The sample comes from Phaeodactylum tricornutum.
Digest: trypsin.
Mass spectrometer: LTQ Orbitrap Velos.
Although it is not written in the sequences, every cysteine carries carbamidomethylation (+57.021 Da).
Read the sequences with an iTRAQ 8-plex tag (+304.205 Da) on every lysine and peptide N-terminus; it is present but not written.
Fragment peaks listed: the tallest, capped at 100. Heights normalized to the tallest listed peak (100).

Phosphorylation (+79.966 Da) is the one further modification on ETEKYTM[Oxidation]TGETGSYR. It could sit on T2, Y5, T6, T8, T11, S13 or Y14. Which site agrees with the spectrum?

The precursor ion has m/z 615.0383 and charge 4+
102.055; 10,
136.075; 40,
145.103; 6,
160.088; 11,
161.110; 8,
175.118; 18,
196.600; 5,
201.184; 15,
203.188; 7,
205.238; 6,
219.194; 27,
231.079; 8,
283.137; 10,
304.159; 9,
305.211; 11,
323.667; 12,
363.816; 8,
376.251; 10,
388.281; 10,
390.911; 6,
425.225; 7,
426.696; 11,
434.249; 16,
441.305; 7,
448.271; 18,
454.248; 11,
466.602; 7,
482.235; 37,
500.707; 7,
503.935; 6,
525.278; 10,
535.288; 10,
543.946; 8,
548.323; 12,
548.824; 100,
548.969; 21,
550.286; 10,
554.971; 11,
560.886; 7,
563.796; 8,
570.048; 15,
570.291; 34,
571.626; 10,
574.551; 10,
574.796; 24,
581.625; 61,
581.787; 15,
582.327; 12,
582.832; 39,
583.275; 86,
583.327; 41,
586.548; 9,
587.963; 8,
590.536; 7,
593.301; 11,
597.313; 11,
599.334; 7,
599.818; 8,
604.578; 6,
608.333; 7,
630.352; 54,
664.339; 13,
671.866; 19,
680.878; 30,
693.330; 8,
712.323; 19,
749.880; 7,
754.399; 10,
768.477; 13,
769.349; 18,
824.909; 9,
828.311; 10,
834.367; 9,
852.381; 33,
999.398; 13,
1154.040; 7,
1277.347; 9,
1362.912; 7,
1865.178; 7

The site turns out to be T8: ETEKYTM[Oxidation]T[Phospho]GETGSYR. With the modification on T8 there is a fit to b_6^2+ at 680.878 and b_7^2+ at 754.399; with it on T6 there is not. The signal assigned to b_5^2+ at 630.352, b_6^2+ at 680.878 and b_7^2+ at 754.399 is compatible with T8 and not with Y5. The site that agrees with y_5 at 583.275, y_6 at 712.323 and y_7 at 769.349 is T8 and not T11.

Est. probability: 99%
Assigned peaks:
  548.824 b_4^2+
  583.275 y_5
  630.352 b_5^2+
  136.075 imm Y
  482.235 y_4
  852.381 y_8-98
  680.878 b_6^2+
  712.323 y_6
  671.866 b_6-18^2+
  769.349 y_7
  175.118 y_1
  434.249 b_1
  999.398 y_9-98
  664.339 b_3
  426.696 y_8-98^2+
  305.211 tag ion
  754.399 b_7^2+
  102.055 imm E
  283.137 y_5-18^2+
  590.536 prec-98^4+